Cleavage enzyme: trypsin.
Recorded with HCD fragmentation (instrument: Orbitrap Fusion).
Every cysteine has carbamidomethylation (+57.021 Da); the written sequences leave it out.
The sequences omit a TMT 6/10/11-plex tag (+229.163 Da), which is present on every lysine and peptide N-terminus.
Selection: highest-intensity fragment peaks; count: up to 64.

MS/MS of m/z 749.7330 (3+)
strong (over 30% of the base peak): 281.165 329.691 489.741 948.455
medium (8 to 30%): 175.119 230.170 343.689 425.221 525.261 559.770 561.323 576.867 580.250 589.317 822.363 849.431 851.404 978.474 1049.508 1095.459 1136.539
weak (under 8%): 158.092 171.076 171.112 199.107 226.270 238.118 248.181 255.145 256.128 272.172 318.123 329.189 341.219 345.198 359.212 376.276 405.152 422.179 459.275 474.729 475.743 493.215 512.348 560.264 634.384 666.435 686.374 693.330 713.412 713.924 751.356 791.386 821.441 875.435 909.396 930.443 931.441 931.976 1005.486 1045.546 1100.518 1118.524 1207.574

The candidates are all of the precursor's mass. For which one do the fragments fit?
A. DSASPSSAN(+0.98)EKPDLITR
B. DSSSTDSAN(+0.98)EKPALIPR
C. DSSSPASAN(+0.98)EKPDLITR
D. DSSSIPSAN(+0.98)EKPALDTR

Answer: B

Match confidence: very strong
What each peak is: 158.092 (y1-17), 175.119 (y1), 230.170 (tag ion), 255.145 (y2-17), 272.172 (y2), 345.198 (b1), 512.348 (y7^2), 576.867 (y8^2), 634.384 (y9^2), 666.435 (y6), 713.412 (y11^2), 791.386 (b11^2), 821.441 (y13^2), 822.363 (b6), 875.435 (b13^2), 909.396 (b7), 931.976 (b14^2), 1095.459 (b9)